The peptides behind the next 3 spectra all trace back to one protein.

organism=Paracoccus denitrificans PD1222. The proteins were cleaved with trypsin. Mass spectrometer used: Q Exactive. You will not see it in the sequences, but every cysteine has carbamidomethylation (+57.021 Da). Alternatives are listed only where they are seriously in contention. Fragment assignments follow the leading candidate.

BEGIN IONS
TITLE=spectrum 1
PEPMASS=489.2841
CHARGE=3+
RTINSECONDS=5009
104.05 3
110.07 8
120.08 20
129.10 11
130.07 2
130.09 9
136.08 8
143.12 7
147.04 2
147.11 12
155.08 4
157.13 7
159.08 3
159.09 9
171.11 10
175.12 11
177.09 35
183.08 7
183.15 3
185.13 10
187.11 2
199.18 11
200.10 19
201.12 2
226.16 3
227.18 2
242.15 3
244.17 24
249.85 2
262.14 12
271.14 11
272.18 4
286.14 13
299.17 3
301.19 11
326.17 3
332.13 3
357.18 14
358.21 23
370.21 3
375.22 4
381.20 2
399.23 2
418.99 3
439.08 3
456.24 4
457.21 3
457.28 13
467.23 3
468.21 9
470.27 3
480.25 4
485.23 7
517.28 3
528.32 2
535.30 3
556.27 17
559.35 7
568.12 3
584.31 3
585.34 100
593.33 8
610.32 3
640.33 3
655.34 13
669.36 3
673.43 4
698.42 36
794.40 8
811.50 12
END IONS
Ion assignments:
129.10,y1-H2O
130.09,y1-NH3
143.12,AV-CO internal
147.11,y1
155.08,GP internal
171.11,AV internal
183.08,b2-NH3
199.18,LL-CO internal
200.10,b2
226.16,y2-H2O
227.18,LL internal
242.15,LGA internal
244.17,y2
271.14,b3
286.14,AVD internal
299.17,QAV internal
301.19,y3
357.18,AVDA internal
358.21,y4
370.21,b4
399.23,DAVL internal
457.28,y5
467.23,b5-H2O
468.21,b5-NH3
485.23,b5
528.32,y6
556.27,b6
585.34,y7
655.34,b7
698.42,y8
811.50,y9
Sequences that fit:
1) AQAVDAVLLGAVGGPK - confident, 99%

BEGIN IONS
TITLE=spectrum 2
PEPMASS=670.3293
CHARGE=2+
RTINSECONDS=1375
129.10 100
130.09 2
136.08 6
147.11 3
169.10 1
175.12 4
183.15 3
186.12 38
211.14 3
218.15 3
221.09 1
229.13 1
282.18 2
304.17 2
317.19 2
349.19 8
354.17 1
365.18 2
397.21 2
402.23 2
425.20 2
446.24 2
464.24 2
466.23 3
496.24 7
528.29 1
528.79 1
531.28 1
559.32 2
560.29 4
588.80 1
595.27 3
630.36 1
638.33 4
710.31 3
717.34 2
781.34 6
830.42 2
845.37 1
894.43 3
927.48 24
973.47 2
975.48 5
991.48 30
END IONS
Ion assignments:
129.10,y1-H2O
130.09,y1-NH3
136.08,immonium Y
147.11,y1
218.15,y2
221.09,b2
282.18,PLA internal
349.19,b3
365.18,y3
397.21,PLAD internal
402.23,y4-CH4SO
446.24,b4
464.24,y9-CH4SO^2
466.23,y4
496.24,y9^2
528.29,y10-CH4SO^2
528.79,y10-CH4SO^2+i
531.28,y5-CH4SO
559.32,b5
560.29,y10^2
588.80,y11^2
595.27,y5
630.36,b6
638.33,p-CH4SO^2
710.31,y6
717.34,y7-CH4SO
781.34,y7
830.42,y8-CH4SO
894.43,y8
927.48,y9-CH4SO
973.47,y9-H2O
975.48,b9
991.48,y9
Sequences that fit:
1) YGKPLADETM(ox)AK - confident, 99%

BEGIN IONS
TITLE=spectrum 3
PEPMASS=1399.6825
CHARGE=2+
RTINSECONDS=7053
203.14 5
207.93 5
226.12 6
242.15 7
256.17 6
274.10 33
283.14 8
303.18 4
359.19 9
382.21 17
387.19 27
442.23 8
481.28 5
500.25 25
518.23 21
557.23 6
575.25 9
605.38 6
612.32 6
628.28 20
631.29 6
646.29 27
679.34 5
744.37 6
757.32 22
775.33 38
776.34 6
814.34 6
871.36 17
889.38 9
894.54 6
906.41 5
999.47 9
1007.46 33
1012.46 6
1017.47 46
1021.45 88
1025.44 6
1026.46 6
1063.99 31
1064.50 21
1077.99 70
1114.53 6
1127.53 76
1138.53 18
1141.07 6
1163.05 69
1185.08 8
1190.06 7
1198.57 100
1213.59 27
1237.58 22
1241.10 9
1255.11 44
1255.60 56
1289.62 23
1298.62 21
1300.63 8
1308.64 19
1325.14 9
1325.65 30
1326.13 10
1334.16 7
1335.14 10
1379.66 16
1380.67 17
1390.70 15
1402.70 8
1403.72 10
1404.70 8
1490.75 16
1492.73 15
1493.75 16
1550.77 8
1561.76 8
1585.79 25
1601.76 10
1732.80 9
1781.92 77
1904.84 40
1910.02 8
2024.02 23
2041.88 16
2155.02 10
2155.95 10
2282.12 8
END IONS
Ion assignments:
203.14,y2
242.15,VAA internal
256.17,AAL internal
274.10,b3
359.19,a4
387.19,b4
518.23,b5
557.23,b6-H2O
575.25,b6
628.28,b7-H2O
646.29,b7
757.32,b8-H2O
775.33,b8
814.34,b9-H2O
871.36,b10-H2O
889.38,b10
894.54,y9
999.47,b11-H2O
1012.46,b21-H2O^2
1017.47,b11
1021.45,b21^2
1077.99,b22^2
1114.53,b12
1127.53,b23^2
1141.07,y24^2
1163.05,b24^2
1190.06,b25-NH3^2
1198.57,b25^2
1213.59,b13
1255.11,b26^2
1289.62,b27-H2O^2
1298.62,b27^2
1300.63,b14
1325.14,b28-H2O^2
1325.65,b28-NH3^2
1334.16,b28^2
1390.70,p-H2O^2
1585.79,y16
1601.76,b17
1732.80,b18
1781.92,y18
1904.84,b20
1910.02,y19
2024.02,y21
2041.88,b21
2155.02,b22
Sequences that fit:
1) TGDLMGAEGGKPVSTAEMGDHIVAALSAL - confident, 99%

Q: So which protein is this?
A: 3-isopropylmalate dehydrogenase (leuB, A1AZ60).

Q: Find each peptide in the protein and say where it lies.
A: YGKPLADETMAK (52-63), AQAVDAVLLGAVGGPK (64-79), TGDLMGAEGGKPVSTAEMGDHIVAALSAL (345-373).

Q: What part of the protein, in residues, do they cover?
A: 57 of the 373 residues, or 15%.